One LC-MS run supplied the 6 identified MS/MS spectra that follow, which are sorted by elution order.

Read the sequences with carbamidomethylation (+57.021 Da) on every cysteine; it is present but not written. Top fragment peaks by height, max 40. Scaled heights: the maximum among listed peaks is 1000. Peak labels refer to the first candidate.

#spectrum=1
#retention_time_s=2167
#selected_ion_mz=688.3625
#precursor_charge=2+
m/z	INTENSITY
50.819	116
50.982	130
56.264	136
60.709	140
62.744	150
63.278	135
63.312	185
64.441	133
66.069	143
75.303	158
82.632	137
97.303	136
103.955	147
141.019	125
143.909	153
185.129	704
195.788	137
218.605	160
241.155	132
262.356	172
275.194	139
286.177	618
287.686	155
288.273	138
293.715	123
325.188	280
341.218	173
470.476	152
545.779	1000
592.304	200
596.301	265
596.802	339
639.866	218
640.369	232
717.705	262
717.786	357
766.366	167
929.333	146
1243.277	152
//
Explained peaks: 592.304 y6; 766.366 y8; 545.779 y12++; 596.301 y13++; 185.129 b2; 286.177 b3; 325.188 int(PGAV); 596.802 y13++ iso1
ID: IATPGAVSSGTTSAR (90%)
Formula: C56H98N18O22
Mass error: +0.1 ppm
Measured neutral mass: 1374.710 Da

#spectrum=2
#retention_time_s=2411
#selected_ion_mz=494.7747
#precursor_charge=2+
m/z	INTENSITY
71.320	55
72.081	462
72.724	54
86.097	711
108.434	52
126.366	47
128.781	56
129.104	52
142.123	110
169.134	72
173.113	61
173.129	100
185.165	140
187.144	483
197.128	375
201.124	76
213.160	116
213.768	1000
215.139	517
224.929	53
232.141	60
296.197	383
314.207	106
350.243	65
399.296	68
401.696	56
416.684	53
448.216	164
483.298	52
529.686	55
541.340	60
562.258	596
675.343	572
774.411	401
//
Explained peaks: 232.141 y2; 448.216 y4; 562.258 y5; 675.343 y6; 774.411 y7; 215.139 b2; 314.207 b3; 541.340 b5; 197.128 b2-H2O; 296.197 b3-H2O; 187.144 a2; 173.129 int(TV-CO); 185.165 int(VL-CO); 201.124 int(TV); 213.160 int(VL); 72.081 imm(V); 86.097 imm(L/I)
ID: LTVLNSEGR (99%)
Formula: C41H73N13O15
Mass error: -0.1 ppm
Measured neutral mass: 987.535 Da

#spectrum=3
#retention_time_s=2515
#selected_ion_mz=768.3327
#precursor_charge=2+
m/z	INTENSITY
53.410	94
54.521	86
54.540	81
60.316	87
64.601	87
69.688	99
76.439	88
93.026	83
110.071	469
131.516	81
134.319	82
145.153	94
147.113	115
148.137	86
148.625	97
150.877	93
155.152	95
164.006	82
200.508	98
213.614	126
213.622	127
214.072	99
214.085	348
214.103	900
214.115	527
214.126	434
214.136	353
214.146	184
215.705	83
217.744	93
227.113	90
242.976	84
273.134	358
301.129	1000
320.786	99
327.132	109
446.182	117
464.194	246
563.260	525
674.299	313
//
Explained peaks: 147.113 y1; 674.299 y6; 301.129 b2; 464.194 b3; 563.260 b4; 446.182 b3-H2O; 273.134 a2; 110.071 imm(H)
ID: HYYVPSDPAEDDK (90%)
Formula: C68H94N16O25
Mass error: -4.4 ppm
Measured neutral mass: 1534.651 Da

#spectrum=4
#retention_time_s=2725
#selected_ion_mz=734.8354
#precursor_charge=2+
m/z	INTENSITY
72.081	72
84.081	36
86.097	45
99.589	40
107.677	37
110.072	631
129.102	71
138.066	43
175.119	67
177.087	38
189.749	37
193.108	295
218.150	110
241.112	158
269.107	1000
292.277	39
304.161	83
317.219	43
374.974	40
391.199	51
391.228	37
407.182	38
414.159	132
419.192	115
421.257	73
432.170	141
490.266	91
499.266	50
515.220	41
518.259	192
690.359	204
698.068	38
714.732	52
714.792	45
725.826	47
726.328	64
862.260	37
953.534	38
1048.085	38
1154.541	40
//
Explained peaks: 175.119 y1; 421.257 y3; 269.107 b2; 432.170 b3; 414.159 b3-H2O; 241.112 a2; 725.826 parent-H2O++; 726.328 parent-NH3++; 72.081 imm(V); 110.072 imm(H)
ID: HMYGTTNQDVFR (90%)
Formula: C63H93N19O20S
Mass error: -0.2 ppm
Measured neutral mass: 1467.656 Da

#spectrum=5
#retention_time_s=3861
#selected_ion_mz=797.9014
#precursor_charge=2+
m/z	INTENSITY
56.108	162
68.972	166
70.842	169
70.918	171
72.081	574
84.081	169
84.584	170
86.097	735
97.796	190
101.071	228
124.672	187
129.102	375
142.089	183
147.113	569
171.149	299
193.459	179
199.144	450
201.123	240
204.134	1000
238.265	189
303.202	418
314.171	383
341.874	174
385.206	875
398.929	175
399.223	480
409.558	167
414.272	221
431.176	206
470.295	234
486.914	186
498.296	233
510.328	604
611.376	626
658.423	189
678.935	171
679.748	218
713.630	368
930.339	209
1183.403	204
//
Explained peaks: 147.113 y1; 204.134 y2; 303.202 y3; 658.423 y6; 201.123 b2; 431.176 b4; 129.102 y1-H2O; 414.272 y4-NH3; 72.081 imm(V); 84.081 imm(K-NH3); 86.097 imm(L/I)
ID: LSDDTFEEINKVGK (90%)
Formula: C69H111N17O26
Mass error: -0.2 ppm
Measured neutral mass: 1593.788 Da

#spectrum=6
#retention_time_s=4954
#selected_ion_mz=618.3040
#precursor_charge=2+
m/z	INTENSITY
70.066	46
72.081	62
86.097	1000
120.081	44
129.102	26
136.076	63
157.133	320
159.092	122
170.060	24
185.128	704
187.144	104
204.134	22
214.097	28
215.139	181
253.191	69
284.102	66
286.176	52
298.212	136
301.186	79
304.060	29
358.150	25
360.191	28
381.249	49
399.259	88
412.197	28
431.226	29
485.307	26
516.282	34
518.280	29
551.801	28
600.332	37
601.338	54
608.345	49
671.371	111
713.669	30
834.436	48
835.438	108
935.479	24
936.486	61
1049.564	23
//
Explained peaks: 204.134 y2; 935.479 y9; 358.150 b3; 129.102 y1-H2O; 431.226 y8-NH3++; 284.102 b2-NH3; 72.081 imm(V); 120.081 imm(F); 159.092 imm(W)
ID: WNGVVEAFEGK (90%)
Formula: C57H82N14O17
Mass error: -3.9 ppm
Measured neutral mass: 1234.593 Da
Another precursor seems to contribute: LALTYADALGPK [z=2] - 185.128 b2; 298.212 b3; 301.186 y3; 399.259 b4; 485.307 y5; 600.332 y6; 671.371 y7; 834.436 y8

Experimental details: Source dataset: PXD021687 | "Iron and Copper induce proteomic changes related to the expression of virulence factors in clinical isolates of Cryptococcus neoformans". Sample source (organism): Cryptococcus neoformans VNI. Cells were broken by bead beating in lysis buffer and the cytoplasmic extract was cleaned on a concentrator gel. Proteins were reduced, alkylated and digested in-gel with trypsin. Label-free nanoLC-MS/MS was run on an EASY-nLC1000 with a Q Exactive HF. The sample: strain: clinical isolate 2807 (VNI); material: cytoplasmic protein extract of yeast cells; medium: minimal medium. Proteolysis: trypsin. The experiment used Q Exactive HF as its mass spectrometer.